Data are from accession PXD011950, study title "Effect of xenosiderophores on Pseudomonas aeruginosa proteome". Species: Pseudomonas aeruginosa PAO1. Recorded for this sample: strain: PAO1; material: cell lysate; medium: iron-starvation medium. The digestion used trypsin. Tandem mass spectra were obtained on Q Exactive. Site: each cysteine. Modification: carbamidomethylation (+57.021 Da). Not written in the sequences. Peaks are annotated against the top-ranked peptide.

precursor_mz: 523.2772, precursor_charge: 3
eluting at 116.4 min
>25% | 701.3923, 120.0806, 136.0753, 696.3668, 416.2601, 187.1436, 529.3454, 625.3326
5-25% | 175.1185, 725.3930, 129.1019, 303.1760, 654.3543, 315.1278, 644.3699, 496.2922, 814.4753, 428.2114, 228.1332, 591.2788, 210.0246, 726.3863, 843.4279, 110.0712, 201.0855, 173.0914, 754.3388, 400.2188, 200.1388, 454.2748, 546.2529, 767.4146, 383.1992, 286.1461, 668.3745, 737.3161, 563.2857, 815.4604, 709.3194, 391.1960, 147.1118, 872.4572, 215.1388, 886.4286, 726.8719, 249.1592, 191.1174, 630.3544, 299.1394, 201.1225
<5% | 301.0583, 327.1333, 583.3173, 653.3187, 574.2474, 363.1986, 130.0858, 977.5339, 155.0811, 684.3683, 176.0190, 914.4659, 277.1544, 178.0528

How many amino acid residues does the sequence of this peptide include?
The peptide is 14 residues long.

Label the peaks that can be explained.
120.08 → imm F
696.37 → b6
625.33 → b5
725.39 → y7
129.10 → y1-H2O
654.35 → y6
496.29 → b4
843.43 → b7
110.07 → imm H
454.27 → y4
383.20 → b3
147.11 → y1
872.46 → y8
583.32 → y5
363.20 → y7^2
130.09 → y1-NH3
914.47 → b8

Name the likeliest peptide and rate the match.
RPELEAFAAEHGIK
Certainty: 0.98
Probable second peptide in the scan: AENIYYIGDLIQR, 3+, precursor 523.28. Ions: y1 175.12, b2 201.09, y2 303.18, b3 315.13, y3 416.26, b4 428.21, y4 529.35, y5 644.37, y6 701.39, b6 754.34, y7 814.48, y8 977.53